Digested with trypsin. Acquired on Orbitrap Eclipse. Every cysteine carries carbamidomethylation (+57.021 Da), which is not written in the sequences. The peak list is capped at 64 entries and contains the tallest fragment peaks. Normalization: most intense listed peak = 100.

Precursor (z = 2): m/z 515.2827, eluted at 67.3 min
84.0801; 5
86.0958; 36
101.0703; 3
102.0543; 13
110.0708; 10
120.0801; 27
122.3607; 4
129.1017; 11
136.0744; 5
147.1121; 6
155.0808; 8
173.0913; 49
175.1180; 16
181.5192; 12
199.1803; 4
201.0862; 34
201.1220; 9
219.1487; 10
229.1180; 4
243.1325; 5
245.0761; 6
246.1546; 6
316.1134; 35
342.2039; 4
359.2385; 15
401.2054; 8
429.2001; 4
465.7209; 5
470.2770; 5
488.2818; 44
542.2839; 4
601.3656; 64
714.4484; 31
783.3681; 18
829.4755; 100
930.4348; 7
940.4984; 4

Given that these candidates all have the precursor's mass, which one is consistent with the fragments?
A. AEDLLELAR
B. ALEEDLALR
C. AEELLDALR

A, sequence AEDLLELAR. Matching b and y ions: 11 for A, 2 for B and 4 for C.

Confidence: 99%
Peaks accounted for: {"immonium L/I": 86.10, "immonium E": 102.05, "a2": 173.09, "y1": 175.12, "b2": 201.09, "int(DL-CO)": 201.12, "int(DL)": 229.12, "int(LE)": 243.13, "int(ED)": 245.08, "y2": 246.15, "b3": 316.11, "int(DLL)": 342.20, "y3": 359.24, "a4": 401.21, "b4": 429.20, "y4": 488.28, "b5": 542.28, "y5": 601.37, "y6": 714.45, "y7": 829.48, "y8-H2O": 940.50}